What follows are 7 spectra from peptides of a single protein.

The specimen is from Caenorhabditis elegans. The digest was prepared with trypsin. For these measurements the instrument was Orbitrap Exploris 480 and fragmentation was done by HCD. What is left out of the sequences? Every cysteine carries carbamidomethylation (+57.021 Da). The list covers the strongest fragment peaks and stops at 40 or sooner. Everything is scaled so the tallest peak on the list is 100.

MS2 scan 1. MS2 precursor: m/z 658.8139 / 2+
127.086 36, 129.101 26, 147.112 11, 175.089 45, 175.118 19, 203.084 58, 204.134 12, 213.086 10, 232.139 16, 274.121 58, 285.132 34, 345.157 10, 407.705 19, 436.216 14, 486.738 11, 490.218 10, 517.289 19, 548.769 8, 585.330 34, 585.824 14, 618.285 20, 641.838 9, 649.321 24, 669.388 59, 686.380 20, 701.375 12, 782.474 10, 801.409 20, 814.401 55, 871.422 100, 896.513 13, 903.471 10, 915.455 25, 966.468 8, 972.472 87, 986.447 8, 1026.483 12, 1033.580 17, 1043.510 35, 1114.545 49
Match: AMAATGPVQEEGR
Assignment confidence: near certain, 99%
Alternative assignments: nothing close
Annotated peaks: [(871.422, "y8"), (972.472, "y9"), (203.084, "b2"), (274.121, "b3"), (814.401, "y7"), (1114.545, "y11"), (175.089, "a2"), (1043.510, "y10"), (618.285, "y5"), (407.705, "y7++"), (175.118, "y1"), (232.139, "y2"), (436.216, "y8++"), (1026.483, "y10-NH3"), (486.738, "y9++"), (345.157, "b4"), (548.769, "y11-H2O++")]

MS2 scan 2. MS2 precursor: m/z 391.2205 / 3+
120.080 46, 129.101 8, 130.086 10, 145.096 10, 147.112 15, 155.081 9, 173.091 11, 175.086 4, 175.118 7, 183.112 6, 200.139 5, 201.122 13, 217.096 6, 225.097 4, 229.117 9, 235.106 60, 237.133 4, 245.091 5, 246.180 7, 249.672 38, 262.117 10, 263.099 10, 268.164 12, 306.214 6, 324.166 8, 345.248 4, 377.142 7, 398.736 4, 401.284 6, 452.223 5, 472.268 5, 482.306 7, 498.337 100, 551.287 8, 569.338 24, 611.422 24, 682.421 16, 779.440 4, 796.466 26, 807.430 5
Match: IDFNLSHVVK
Assignment confidence: near certain, 99%
Alternative assignments: nothing close
Annotated peaks: [(120.080, "imm F"), (796.466, "y7"), (569.338, "y5"), (682.421, "y6"), (147.112, "y1"), (201.122, "a2"), (130.086, "y1-NH3"), (229.117, "b2"), (129.101, "y1-H2O"), (324.166, "int SHV"), (377.142, "int DFN"), (246.180, "y2"), (482.306, "y4"), (472.268, "y8++"), (452.223, "int NLSH"), (779.440, "y7-NH3"), (345.248, "y3"), (398.736, "y7++")]

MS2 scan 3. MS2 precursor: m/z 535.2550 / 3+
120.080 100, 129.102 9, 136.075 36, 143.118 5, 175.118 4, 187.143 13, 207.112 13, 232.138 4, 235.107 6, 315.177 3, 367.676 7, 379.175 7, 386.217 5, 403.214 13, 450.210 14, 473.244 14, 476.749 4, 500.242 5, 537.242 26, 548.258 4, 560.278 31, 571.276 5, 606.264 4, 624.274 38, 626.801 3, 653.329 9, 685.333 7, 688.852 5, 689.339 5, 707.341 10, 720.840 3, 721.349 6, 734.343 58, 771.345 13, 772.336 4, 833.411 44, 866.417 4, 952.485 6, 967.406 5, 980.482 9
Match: YALRDDVFSSAM(+15.99)GR
Assignment confidence: near certain, 99%
Alternative assignments: nothing close
Annotated peaks: [(120.080, "imm F"), (734.343, "b6"), (833.411, "b7"), (624.274, "y6"), (136.075, "imm Y"), (560.278, "y6-CH4SO"), (537.242, "y5"), (450.210, "y4"), (473.244, "y5-CH4SO"), (771.345, "y7"), (207.112, "a2"), (707.341, "y7-CH4SO"), (980.482, "b8"), (653.329, "y12-CH4SO++"), (367.676, "b6++"), (379.175, "y3"), (685.333, "y12++"), (952.485, "a8"), (235.107, "b2"), (688.852, "y13-CH4SO++"), (500.242, "int LRDD"), (232.138, "y2"), (175.118, "y1"), (606.264, "y6-H2O"), (315.177, "y3-CH4SO"), (720.840, "y13++")]

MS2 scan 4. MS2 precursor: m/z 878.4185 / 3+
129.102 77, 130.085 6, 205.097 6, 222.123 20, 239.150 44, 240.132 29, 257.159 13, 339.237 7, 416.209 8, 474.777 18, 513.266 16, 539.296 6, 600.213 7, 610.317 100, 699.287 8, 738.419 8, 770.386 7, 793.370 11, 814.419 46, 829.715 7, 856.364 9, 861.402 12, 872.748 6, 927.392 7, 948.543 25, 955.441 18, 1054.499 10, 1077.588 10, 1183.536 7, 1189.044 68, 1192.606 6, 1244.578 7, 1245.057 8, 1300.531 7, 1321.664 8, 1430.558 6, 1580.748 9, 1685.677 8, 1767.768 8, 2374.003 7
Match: KQPEDEEVVEEEDEPLKPPPGDK
Assignment confidence: near certain, 99%
Alternative assignments: nothing close
Annotated peaks: [(610.317, "y6"), (129.102, "y1-H2O"), (1189.044, "y21++"), (239.150, "b2-H2O"), (240.132, "b2-NH3"), (948.543, "y9"), (474.777, "y9++"), (955.441, "b8"), (513.266, "y5"), (257.159, "b2"), (1077.588, "y10"), (1054.499, "b9"), (856.364, "b7"), (738.419, "y7"), (416.209, "y4"), (1321.664, "y12"), (1685.677, "b14"), (1183.536, "b10"), (1244.578, "y22-NH3++"), (600.213, "int PEDEE"), (339.237, "int PLK"), (1192.606, "y11"), (872.748, "parent-NH3+++"), (539.296, "y10++"), (130.085, "y1-NH3")]

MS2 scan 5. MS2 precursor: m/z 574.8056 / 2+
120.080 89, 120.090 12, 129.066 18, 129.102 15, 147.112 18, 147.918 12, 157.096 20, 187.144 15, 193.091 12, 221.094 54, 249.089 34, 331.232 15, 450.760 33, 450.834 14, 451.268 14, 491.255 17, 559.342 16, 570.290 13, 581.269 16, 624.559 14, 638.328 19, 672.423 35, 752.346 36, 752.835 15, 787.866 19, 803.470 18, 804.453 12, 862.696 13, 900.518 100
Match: M(+15.99)TPMLLDALK
Assignment confidence: near certain, 99%
Alternative assignments: nothing close
Annotated peaks: [(900.518, "y8"), (221.094, "a2"), (672.423, "y6"), (249.089, "b2"), (450.760, "y8++"), (803.470, "y7"), (147.112, "y1"), (559.342, "y5"), (331.232, "y3"), (129.102, "y1-H2O"), (570.290, "int PMLLD")]

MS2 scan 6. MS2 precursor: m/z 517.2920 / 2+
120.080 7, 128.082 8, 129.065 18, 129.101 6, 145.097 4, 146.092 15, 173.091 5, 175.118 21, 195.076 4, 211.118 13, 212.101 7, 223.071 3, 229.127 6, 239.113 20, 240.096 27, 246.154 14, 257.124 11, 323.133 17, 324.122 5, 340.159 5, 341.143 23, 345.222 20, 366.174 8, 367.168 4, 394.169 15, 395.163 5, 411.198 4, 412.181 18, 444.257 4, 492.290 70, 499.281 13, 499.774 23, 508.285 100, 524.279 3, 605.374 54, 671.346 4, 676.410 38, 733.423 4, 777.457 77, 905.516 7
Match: QQTALFVAR
Assignment confidence: near certain, 99%
Alternative assignments: nothing close
Annotated peaks: [(508.285, "parent-H2O++"), (777.457, "y7"), (492.290, "y4"), (605.374, "y5"), (676.410, "y6"), (240.096, "b2-NH3"), (341.143, "b3-NH3"), (175.118, "y1"), (239.113, "b2-H2O"), (345.222, "y3"), (412.181, "b4-NH3"), (246.154, "y2"), (257.124, "b2"), (120.080, "imm F"), (905.516, "y8"), (229.127, "a2"), (340.159, "b3-H2O"), (173.091, "int TA"), (671.346, "b6-H2O"), (444.257, "y8-H2O++"), (145.097, "int TA-CO"), (411.198, "b4-H2O"), (524.279, "b5-H2O")]

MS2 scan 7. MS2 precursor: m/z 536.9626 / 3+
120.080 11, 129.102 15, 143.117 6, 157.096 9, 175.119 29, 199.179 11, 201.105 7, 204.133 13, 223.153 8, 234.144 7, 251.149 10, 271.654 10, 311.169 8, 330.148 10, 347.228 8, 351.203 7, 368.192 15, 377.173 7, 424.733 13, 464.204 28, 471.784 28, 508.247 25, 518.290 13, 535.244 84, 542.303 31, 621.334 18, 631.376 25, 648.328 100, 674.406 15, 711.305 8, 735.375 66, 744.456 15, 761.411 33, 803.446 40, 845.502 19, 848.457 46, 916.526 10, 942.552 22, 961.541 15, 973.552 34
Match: HIEQLNILIASSDR
Assignment confidence: near certain, 99%
Alternative assignments: nothing close
Annotated peaks: [(648.328, "y6"), (535.244, "y5"), (735.375, "b6"), (848.457, "b7"), (761.411, "y7"), (542.303, "y10-H2O++"), (175.119, "y1"), (464.204, "y4"), (508.247, "b4"), (621.334, "b5"), (368.192, "b6++"), (961.541, "b8"), (424.733, "b7++"), (251.149, "b2"), (223.153, "a2"), (311.169, "b5++"), (377.173, "y3")]

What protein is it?
Zygote defective protein 9 (zyg-9, G5EEM5).

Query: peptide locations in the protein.
QQTALFVAR (153-161), KQPEDEEVVEEEDEPLKPPPGDK (559-581), MTPMLLDALK (769-778), YALRDDVFSSAMGR (931-944), HIEQLNILIASSDR (1284-1297), IDFNLSHVVK (1328-1337), AMAATGPVQEEGR (1345-1357).

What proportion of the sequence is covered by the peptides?
Residues covered: 93; residues in the protein: 1415; coverage: 7%.